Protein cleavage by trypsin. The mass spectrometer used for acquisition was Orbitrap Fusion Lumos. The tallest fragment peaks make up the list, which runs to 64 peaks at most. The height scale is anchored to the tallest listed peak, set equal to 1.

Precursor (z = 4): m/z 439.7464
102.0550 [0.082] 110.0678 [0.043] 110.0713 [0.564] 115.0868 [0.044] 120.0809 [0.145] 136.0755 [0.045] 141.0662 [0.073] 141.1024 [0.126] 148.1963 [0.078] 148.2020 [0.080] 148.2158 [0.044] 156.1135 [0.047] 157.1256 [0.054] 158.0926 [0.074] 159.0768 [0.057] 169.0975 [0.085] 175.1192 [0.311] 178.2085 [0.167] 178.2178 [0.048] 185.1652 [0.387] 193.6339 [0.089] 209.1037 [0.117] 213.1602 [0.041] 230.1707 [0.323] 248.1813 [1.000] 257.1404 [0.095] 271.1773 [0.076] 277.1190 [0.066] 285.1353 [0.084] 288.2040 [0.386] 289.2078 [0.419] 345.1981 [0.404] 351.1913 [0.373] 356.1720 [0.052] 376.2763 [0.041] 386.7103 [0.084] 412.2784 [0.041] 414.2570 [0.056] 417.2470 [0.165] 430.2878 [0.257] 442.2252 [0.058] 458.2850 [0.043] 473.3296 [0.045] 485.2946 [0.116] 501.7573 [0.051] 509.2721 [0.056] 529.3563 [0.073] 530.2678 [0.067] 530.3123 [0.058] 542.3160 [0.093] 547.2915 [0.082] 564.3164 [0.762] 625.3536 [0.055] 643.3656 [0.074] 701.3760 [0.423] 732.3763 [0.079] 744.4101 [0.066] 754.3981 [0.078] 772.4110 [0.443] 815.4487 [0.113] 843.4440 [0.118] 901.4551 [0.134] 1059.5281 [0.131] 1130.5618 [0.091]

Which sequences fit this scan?
1. (tmt)-VLSPAGTEAHFELR, 0.99

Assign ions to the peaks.
ion	m/z
immonium E	102.06
immonium H	110.07
immonium F	120.08
internal GT-H2O	141.07
internal PA-CO	141.10
y1-NH3	158.09
internal GT	159.08
internal PA	169.10
y1	175.12
internal AH	209.10
whole tag	230.17
internal HF-CO	257.14
y2-NH3	271.18
internal FE	277.12
internal HF	285.14
y2	288.20
y5^2	351.19
internal AHF	356.17
y6^2	386.71
y3	417.25
y7-H2O^2	442.23
y8^2	501.76
b3	529.36
y9^2	530.27
y4-NH3	547.29
y4	564.32
y5	701.38
y6-H2O	754.40
y6	772.41
y7	901.46
y9	1059.53
y10	1130.56

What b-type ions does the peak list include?
b3.

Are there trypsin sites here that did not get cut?
No, none.